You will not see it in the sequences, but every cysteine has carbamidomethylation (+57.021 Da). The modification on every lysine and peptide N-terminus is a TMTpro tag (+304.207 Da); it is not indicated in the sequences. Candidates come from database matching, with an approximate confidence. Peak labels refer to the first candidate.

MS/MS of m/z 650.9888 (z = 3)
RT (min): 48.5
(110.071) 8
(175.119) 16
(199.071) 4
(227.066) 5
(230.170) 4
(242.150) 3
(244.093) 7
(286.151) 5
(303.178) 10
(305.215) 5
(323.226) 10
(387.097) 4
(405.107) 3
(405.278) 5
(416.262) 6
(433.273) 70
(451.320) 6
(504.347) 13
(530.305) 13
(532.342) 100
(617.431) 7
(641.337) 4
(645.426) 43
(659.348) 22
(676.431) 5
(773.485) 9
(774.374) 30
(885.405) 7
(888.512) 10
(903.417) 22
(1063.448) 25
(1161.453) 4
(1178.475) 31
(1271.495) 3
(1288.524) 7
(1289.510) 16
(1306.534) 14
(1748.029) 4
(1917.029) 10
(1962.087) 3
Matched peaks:
  175.119 y1
  242.150 internal IQ
  244.093 internal QD
  286.151 y2-NH3
  303.178 y2
  305.215 whole tag
  387.097 internal DCE-H2O
  405.107 internal DCE
  405.278 a1
  416.262 y3
  433.273 b1
  504.347 a2
  530.305 y4
  532.342 b2
  617.431 a3
  641.337 y5-H2O
  645.426 b3
  659.348 y5
  773.485 b4
  774.374 y6
  885.405 y7-H2O
  888.512 b5
  903.417 y7
  1063.448 y8
  1161.453 y9-NH3
  1178.475 y9
  1288.524 y10-H2O
  1289.510 y10-NH3
  1306.534 y10
Candidates, best first:
1. QVIQDCEDENIQR - 0.99
Modified residues: only the fixed ones; Chemical formula: C73[13C]7H132N22[15N]2O30S; Theoretical neutral mass: 1949.9437 Da; Error: +0.4 ppm; Explained intensity: 89%; Bonds covered: 12 of 12; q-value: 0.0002; Protein match: Integrin alpha-1 (Itga1, P18614); Observed mass: 1949.945 Da

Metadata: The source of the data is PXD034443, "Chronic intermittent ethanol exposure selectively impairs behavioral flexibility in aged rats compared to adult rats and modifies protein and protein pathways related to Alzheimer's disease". The analysed material came from Rattus norvegicus. Sample details: material: hippocampus; time: young adult (8 weeks old at start); tmt mix: ethanol gavage and water gavage rats; fraction: 6. Proteolytic enzyme: trypsin. Source instrument: Q Exactive HF.